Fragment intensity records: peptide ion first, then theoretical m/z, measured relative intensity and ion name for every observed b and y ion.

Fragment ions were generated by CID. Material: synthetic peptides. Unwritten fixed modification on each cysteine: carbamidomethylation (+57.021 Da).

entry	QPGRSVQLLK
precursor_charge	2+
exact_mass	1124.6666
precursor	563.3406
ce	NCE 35
   peak_mz        int      label
--------------------------------
   226.119        2.4       b_2+
   260.197       24.5       y_2+
   283.140        0.9       b_3+
   313.174        0.5      b_6++
   344.224        0.5      y_6++
   373.281        7.2       y_3+
   377.204        1.1      b_7++
   422.274        3.1      y_7++
   433.746       61.0      b_8++
   439.241        1.7       b_4+
   450.785        5.7      y_8++
   490.288       25.7      b_9++
   499.311       52.8      y_9++
   501.340        4.7       y_4+
   600.408        1.7       y_5+
   625.342        2.3       b_6+
   687.440        6.7       y_6+
   753.400        7.5       b_7+
   843.541        1.8       y_7+
   866.484       77.0       b_8+
   900.562        3.1       y_8+
   979.568      100.0       b_9+
   997.615       13.5       y_9+

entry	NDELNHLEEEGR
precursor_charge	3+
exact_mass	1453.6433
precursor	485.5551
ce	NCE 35
   peak_mz        int      label
--------------------------------
   175.119        5.1       y_1+
   181.095        0.3      y_3++
   230.077       23.9       b_2+
   232.140       11.5       y_2+
   245.616        5.3      y_4++
   310.138        1.5      y_5++
   359.120       18.4       b_3+
   361.183       10.2       y_3+
   362.156        4.1      b_6++
   366.680        7.2      y_6++
   418.698        3.8      b_7++
   435.209       18.8      y_7++
   472.204       10.1       b_4+
   490.226        6.9       y_4+
   492.231       16.6      y_8++
   547.741        1.5      b_9++
   548.773       91.9      y_9++
   586.247        2.1       b_5+
   612.262        9.7     b_10++
   613.294      100.0     y_10++
   619.268       17.8       y_5+
   640.773        4.6     b_11++
   670.807       62.5     y_11++
   723.306        1.7       b_6+
   732.352        5.5       y_6+
   836.390        0.6       b_7+
   869.411        0.2       y_7+
   983.454        0.1       y_8+

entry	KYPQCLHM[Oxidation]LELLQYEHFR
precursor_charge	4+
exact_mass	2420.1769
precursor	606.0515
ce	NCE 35
   peak_mz        int      label
--------------------------------
   175.119        0.9       y_1+
   195.113        0.2      b_3++
   230.127        1.5      y_3++
   251.122        0.3     y_5+++
   259.142        0.3      b_4++
   292.166        3.8       b_2+
   293.808        0.6     y_6+++
   294.648        0.5      y_4++
   309.822        0.4     b_7+++
   322.187        4.1       y_2+
   331.503        0.5     y_7+++
   339.157        0.9      b_5++
   358.833        0.4     b_8+++
   369.198        1.3     y_8+++
   376.180        2.9      y_5++
   389.218        1.2       b_3+
   396.528        0.7     b_9+++
   412.212        1.8     y_9+++
   439.542        1.5    b_10+++
   440.209        2.4      y_6++
   459.246        9.5       y_3+
   464.229        2.4      b_7++
   477.237        1.4    b_11+++
   496.751        3.5      y_7++
   498.919        2.7    y_11+++
   514.932        2.9    b_12+++
   517.277        1.7       b_4+
   544.605        5.6    y_12+++
   553.293        3.1      y_8++
   582.299        6.8    y_13+++
   588.289       16.9       y_4+
   594.289       16.4      b_9++
   617.814        1.6      y_9++
   635.643        1.8    y_14+++
   654.987        2.0    b_15+++
   658.810        6.4     b_10++
   674.356        5.4     y_10++
   677.308        2.7       b_5+
   678.329        3.5    y_15+++
   700.673        4.9    b_16+++
   710.680      100.0    y_16+++
   715.352       24.1     b_11++
   747.874        3.0     y_11++
   749.696        2.2    b_17+++
   751.352       18.3       y_5+
   765.035       35.6    y_17+++
   771.894       13.9     b_12++
   790.392        2.5       b_6+
   816.404        3.9     y_12++
   835.923       10.6     b_13++
   872.946        2.0     y_13++
   879.411        7.0       y_6+
   927.451        0.7       b_7+
   952.961        2.4     y_14++
   981.976        1.7     b_15++
   992.495        1.5       y_7+
  1016.990        1.1     y_15++
  1050.506        0.1     b_16++
  1065.517        0.2     y_16++
  1074.486        0.4       b_8+
  1105.579        1.0       y_8+
  1124.040        0.1     b_17++
  1234.621        0.1       y_9+
  1347.706        0.1      y_10+
  1429.697        0.1      b_11+

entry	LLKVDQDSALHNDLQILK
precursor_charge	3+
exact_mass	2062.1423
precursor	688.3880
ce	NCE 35
   peak_mz        int      label
--------------------------------
   227.175        4.9       b_2+
   251.173        0.4      y_4++
   260.197        4.9       y_2+
   285.186        0.9      b_5++
   349.216        0.8      b_6++
   355.270        8.7       b_3+
   365.229        1.3      y_6++
   373.281        6.6       y_3+
   422.250        1.6      y_7++
   450.245        2.9      b_8++
   454.339       15.6       b_4+
   490.780       14.2      y_8++
   501.340        4.4       y_4+
   542.306        7.8     b_10++
   547.322        6.2      y_9++
   569.366        9.1       b_5+
   582.840        6.8     y_10++
   610.835        9.1     b_11++
   614.424       19.2       y_5+
   626.356       47.6     y_11++
   667.857       20.1     b_12++
   697.424        3.3       b_6+
   725.370       12.3     b_13++
   729.451       12.6       y_6+
   747.899       10.9     y_13++
   781.912        3.5     b_14++
   805.413       62.2     y_14++
   812.451       19.6       b_7+
   843.493       24.5       y_7+
   845.942       23.0     b_15++
   854.947      100.0     y_15++
   899.483        3.2       b_8+
   902.484       35.7     b_16++
   918.994       82.4     y_16++
   959.026        9.3     b_17++
   970.520        8.4       b_9+
   975.536        6.3     y_17++
   980.552       13.6       y_8+
  1083.604        8.7      b_10+
  1093.636        3.6       y_9+
  1164.674        1.3      y_10+
  1220.663        1.0      b_11+
  1251.706        0.8      y_11+
  1334.706        0.2      b_12+
  1366.733        0.6      y_12+
  1449.733        0.5      b_13+
  1494.791        0.2      y_13+
  1562.817        0.6      b_14+

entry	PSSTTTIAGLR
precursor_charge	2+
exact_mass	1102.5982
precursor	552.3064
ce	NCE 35
   peak_mz        int      label
--------------------------------
   175.119        6.3       y_1+
   185.092       16.7       b_2+
   265.176        0.2      y_5++
   272.124        6.7       b_3+
   288.203        4.0       y_2+
   315.700        0.1      y_6++
   345.224       38.6       y_3+
   366.224        0.2      y_7++
   373.172       11.8       b_4+
   416.262       60.1       y_4+
   460.264        3.3      y_9++
   474.219        9.3       b_5+
   529.346       38.4       y_5+
   575.267        6.2       b_6+
   630.393       69.4       y_6+
   688.351        9.3       b_7+
   731.441       64.2       y_7+
   759.388        8.3       b_8+
   816.410        1.3       b_9+
   832.489       35.5       y_8+
   919.521      100.0       y_9+
   929.494        5.9      b_10+
  1006.553       41.9      y_10+

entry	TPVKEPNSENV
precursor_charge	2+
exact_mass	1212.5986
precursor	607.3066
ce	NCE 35
   peak_mz        int      label
--------------------------------
   199.108       12.1       b_2+
   232.129       27.0       y_2+
   278.160        3.9      b_5++
   298.176       40.5       b_3+
   361.172        3.2       y_3+
   426.271       32.6       b_4+
   427.224        9.2      b_8++
   448.204        6.0       y_4+
   491.746       27.5      b_9++
   508.256       20.2      y_9++
   548.767      100.0     b_10++
   555.314       46.4       b_5+
   556.783       73.7     y_10++
   562.247        6.2       y_5+
   652.366        4.0       b_6+
   659.299       59.9       y_6+
   766.409       24.5       b_7+
   788.342       35.7       y_7+
   853.441       17.0       b_8+
   916.437       56.5       y_8+
   982.484       77.1       b_9+
  1015.505       28.1       y_9+
  1096.527        3.6      b_10+
  1112.558        2.3      y_10+

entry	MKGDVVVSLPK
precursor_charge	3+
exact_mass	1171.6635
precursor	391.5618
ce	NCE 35
   peak_mz        int      label
--------------------------------
   147.113        1.8       y_1+
   159.086        0.6      b_3++
   179.128        0.8      y_3++
   216.599        0.9      b_4++
   222.644        3.1      y_4++
   244.166        7.0       y_2+
   260.143        1.6       b_2+
   266.133        4.7      b_5++
   272.179       62.0      y_5++
   315.668       58.7      b_6++
   321.713       13.8      y_6++
   357.250       10.0       y_3+
   365.202       58.4      b_7++
   371.247        1.8      y_7++
   408.718        4.7      b_8++
   432.191        3.1       b_4+
   444.282       67.3       y_4+
   457.271        1.5      y_9++
   465.260       13.8      b_9++
   531.260       28.3       b_5+
   543.350      100.0       y_5+
   630.328       47.5       b_6+
   642.419        3.3       y_6+
   729.396        2.5       b_7+
   741.487        0.3       y_7+
   816.428        0.1       b_8+
   913.535        0.2       y_9+

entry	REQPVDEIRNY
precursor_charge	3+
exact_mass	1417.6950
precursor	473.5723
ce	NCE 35
   peak_mz        int      label
--------------------------------
   143.579        0.1      b_2++
   182.081        9.8       y_1+
   207.608        1.3      b_3++
   226.616        0.4      y_3++
   256.135       22.2      b_4++
   283.158        6.7      y_4++
   286.151        2.6       b_2+
   296.124        6.0       y_2+
   305.669      100.0      b_5++
   347.680        4.2      y_5++
   363.182       13.1      b_6++
   405.193       27.6      y_6++
   414.210       64.3       b_3+
   427.704       24.0      b_7++
   452.225       38.5       y_3+
   484.246       16.3      b_8++
   503.254        7.8      y_8++
   511.262        0.9       b_4+
   562.296       22.2      b_9++
   565.309       19.2       y_4+
   567.283        0.7      y_9++
   610.331       25.7       b_5+
   619.318       44.7     b_10++
   694.352       12.3       y_5+
   725.358        5.6       b_6+
   809.379       93.3       y_6+
   854.400        6.8       b_7+
   908.447        0.4       y_7+
  1005.500        0.2       y_8+

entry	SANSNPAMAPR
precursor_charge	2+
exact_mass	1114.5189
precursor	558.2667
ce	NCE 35
   peak_mz        int      label
--------------------------------
   159.076        0.3       b_2+
   175.119        2.9       y_1+
   272.172       26.7       y_2+
   273.119        4.1       b_3+
   273.147        4.1      y_5++
   343.209       47.2       y_3+
   360.151        5.7       b_4+
   378.695        0.6      y_7++
   422.211        0.9      y_8++
   474.194       43.9       b_5+
   474.249       43.9       y_4+
   479.232       31.4      y_9++
   514.751        2.0     y_10++
   545.286        3.1       y_5+
   571.247        0.7       b_6+
   642.284      100.0       b_7+
   642.339      100.0       y_6+
   756.382       27.9       y_7+
   773.325       22.6       b_8+
   843.414       12.3       y_8+
   844.362       18.3       b_9+
   941.415        2.1      b_10+
   957.457        5.3       y_9+